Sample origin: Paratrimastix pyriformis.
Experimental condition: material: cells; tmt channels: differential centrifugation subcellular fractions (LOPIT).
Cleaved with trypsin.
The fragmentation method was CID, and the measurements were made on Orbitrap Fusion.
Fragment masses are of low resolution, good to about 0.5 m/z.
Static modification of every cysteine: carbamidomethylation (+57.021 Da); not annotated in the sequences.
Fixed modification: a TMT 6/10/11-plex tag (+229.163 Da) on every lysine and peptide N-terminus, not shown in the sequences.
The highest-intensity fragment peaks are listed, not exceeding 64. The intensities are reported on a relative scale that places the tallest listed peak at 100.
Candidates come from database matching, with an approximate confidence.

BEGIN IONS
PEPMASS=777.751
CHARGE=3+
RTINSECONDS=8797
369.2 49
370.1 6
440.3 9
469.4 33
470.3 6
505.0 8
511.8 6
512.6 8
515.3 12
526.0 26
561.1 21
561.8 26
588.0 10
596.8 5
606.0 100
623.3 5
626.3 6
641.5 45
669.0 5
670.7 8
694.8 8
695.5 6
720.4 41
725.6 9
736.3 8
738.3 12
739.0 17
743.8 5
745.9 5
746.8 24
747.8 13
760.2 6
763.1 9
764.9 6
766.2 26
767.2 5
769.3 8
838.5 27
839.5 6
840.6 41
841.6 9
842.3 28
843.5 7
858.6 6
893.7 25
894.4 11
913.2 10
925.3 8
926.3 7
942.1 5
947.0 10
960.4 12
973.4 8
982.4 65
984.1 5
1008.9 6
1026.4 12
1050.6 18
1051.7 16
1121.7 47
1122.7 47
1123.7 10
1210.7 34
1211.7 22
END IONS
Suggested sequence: WVPLDPIAPSTSPDWAPPR
Reliability: 0.99
Chemical formula: C107[13C]4H164N25[15N]O29
Intensity explained: 56%
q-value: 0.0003
Protein match: Tyrosine-protein kinase ephrin type A/B receptor-like domain-containing protein (PAPYR_6366, A0ABQ8UGR9)
Residues: 474-492
Measured neutral mass: 2330.231 Da
Residues the ladder does not order: W1-V2, P3-L4, P9-S10, P13-D14, P17-R19
Labelled peaks:
  369.2 y3
  440.3 y4
  626.3 y5
  838.5 y7
  925.3 y8
  1026.4 y9
  1210.7 y11
  606.0 y11²⁺
  641.5 y12²⁺
  746.8 y14²⁺
  515.3 b2
  725.6 b4
  840.6 b5
  469.4 b6²⁺
  1050.6 b7
  526.0 b7²⁺
  1121.7 b8
  982.4 b16²⁺
  505.0 y9-H2O²⁺
  596.8 y11-H2O²⁺
  370.1 y3 iso1
  839.5 y7 iso1
  841.6 b5 iso1
  1211.7 y11 iso1